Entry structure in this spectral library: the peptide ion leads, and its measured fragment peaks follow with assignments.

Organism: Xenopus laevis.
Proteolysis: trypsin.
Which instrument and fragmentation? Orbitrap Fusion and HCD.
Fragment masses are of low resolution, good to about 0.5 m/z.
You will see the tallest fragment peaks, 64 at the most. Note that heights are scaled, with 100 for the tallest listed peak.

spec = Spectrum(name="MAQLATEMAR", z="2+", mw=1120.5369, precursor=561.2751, peak_list=[(129.0,49),(130.0,38),(136.1,25),(166.1,28),(175.1,97,"y1"),(197.1,22),(203.1,21,"b2"),(209.1,16),(215.1,32),(220.1,20),(237.1,61),(283.2,15),(301.0,23),(317.9,14),(331.1,40,"b3"),(332.1,16),(360.4,18),(377.2,22,"y3"),(430.1,31),(441.1,16),(451.2,41),(454.7,57),(455.8,16),(488.1,18,"y4-18"),(504.2,61),(511.3,44),(528.9,32),(551.8,30),(607.2,41,"y5"),(608.2,26),(643.1,11),(654.3,20),(678.2,100,"y6"),(679.1,48,"y6+i"),(722.4,22),(771.1,38),(773.3,15,"y7-18"),(791.3,92,"y7"),(792.3,44,"y7+i"),(793.3,25),(847.4,14),(856.9,8),(864.4,13),(875.4,8),(880.3,32),(884.2,23),(902.3,18,"y8-17"),(910.4,15),(919.3,37,"y8"),(920.4,16,"y8+i"),(946.4,14),(990.4,26,"y9"),(1001.5,4),(1007.3,6),(1008.3,5),(1009.5,2),(1031.3,2),(1077.7,3),(1107.6,1),(1112.6,1),(1119.5,1),(1123.2,1)])
Probability: 99%

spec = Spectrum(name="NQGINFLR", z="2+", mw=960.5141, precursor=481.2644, peak_list=[(120.2,36,"imm F"),(129.1,35),(132.0,42),(136.0,23),(165.0,36),(175.0,57,"y1"),(208.9,16),(226.0,35,"b2-17"),(227.1,18),(243.0,31,"b2"),(259.0,21),(288.1,16,"y2"),(300.1,20,"b3"),(328.3,16),(342.0,13),(351.2,15),(387.3,20),(398.2,13),(415.5,28),(435.2,30,"y3"),(463.2,15),(464.9,15),(471.1,13),(500.3,21),(532.2,19,"y4-17"),(549.2,56,"y4"),(550.2,27,"y4+i"),(571.4,19),(587.3,34),(609.1,15),(662.3,36,"y5"),(663.2,14,"y5+i"),(683.2,13),(685.3,85),(686.3,23),(702.4,6,"y6-17"),(719.3,100,"y6"),(720.3,55,"y6+i"),(779.4,7),(796.3,25),(797.3,6),(813.5,10),(830.3,10),(831.3,6),(847.3,7,"y7"),(857.3,21),(858.3,15),(903.3,2),(920.4,5),(921.2,3),(923.3,3),(936.4,2),(944.7,2)])
Probability: 99%